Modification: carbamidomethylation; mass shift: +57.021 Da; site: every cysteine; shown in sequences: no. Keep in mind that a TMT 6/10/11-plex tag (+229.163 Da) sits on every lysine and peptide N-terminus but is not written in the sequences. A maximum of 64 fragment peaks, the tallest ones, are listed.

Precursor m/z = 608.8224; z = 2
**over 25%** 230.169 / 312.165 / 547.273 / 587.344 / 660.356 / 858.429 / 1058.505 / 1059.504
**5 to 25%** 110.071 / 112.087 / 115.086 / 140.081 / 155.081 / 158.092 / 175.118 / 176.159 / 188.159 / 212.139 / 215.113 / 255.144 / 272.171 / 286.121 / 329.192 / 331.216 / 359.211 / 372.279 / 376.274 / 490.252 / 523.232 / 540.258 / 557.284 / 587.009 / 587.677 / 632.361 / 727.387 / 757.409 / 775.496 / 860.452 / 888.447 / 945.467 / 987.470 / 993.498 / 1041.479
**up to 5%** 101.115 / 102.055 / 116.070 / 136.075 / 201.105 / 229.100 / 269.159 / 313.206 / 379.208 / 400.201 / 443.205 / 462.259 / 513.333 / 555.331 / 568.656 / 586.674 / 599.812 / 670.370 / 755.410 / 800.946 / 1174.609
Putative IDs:
- EMGLPMGPR | 99%
Modified residues: only the fixed ones
Precursor error: -0.4 ppm
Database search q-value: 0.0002
Source protein: Phospholipase DDHD2 (NEMVEDRAFT_v1g117655, A7SGQ9)
Protein's organism: Nematostella vectensis
Measured neutral mass: 1215.630 Da
Labelled peaks:
y1 175.118
y2 272.171
y3 329.192
y5 557.284
y6 670.370
y7 727.387
y8 858.429
b1 359.211
b2 490.252
b3 547.273
b4 660.356
b5 757.409
b6 888.447
b7 945.467
y1-NH3 158.092
y2-NH3 255.144
y3-NH3 312.165
y4-NH3 443.205
y5-NH3 540.258
a1 331.216
a2 462.259
a4 632.361
a6 860.452
precursor-H2O++ 599.812
int(GP) 155.081
int(PM-CO) 201.105
int(PM) 229.100
int(PMG) 286.121
E immonium 102.055
R-NH3 immonium 112.087
cleaved tag 230.169

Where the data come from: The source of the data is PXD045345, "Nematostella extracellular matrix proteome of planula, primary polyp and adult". The sample was taken from Nematostella vectensis. Experimental condition: material: decellularized mesoglea (extracellular matrix). Protein digestion was performed with trypsin. Run on Q Exactive.